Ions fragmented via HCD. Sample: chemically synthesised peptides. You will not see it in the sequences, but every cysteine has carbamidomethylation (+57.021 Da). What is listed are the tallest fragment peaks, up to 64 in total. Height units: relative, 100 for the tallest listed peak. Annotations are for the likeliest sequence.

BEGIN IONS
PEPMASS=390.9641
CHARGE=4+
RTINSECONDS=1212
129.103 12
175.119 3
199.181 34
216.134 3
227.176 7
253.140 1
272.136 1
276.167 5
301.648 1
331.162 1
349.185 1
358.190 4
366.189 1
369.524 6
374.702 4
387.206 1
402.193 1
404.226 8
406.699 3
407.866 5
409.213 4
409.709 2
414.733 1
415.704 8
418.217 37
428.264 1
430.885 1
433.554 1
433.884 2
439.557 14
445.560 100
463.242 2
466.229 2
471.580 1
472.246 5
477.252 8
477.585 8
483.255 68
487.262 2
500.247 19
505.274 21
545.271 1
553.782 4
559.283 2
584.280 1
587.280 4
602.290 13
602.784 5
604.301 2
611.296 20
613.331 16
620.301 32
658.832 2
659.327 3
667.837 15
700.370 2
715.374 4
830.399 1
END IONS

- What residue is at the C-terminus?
  Arginine [R].

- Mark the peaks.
  175.119 -> y1 +R | 276.167 -> y2 +T | 404.226 -> y3 +Q | 505.274 -> y4 +T | 253.140 -> y4^2+ | 620.301 -> y5 +D | 374.702 -> y6^2+ +K | 418.217 -> y7^2+ +S | 553.782 -> y9^2+ +RD | 369.524 -> y9^3+ | 611.296 -> y10^2+ +D | 407.866 -> y10^3+ | 667.837 -> y11^2+ +L | 445.560 -> y11^3+ | 483.255 -> y12^3+ +L | 227.176 -> b2 +LL | 487.262 -> y4-18 | 602.290 -> y5-18 | 301.648 -> y5-18^2+ | 366.189 -> y6-17^2+ | 409.213 -> y7-18^2+ | 409.709 -> y7-17^2+ | 545.271 -> y9-17^2+ | 602.784 -> y10-17^2+ | 658.832 -> y11-18^2+ | 659.327 -> y11-17^2+ | 715.374 -> y12-18^2+ | 199.181 -> a2 | 216.134 -> internal-SK | 272.136 -> internal-DR | 331.162 -> internal-DSK | 500.247 -> internal-LDRD

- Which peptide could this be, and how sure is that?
  1. LLLDRDSKDTQTR [99%]

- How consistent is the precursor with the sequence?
  The deviation from the calculated m/z of 390.9640 is +0.4 ppm.

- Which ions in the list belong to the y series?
  y1, y2, y3, y4, y5, y6, y7, y9, y10, y11 and y12.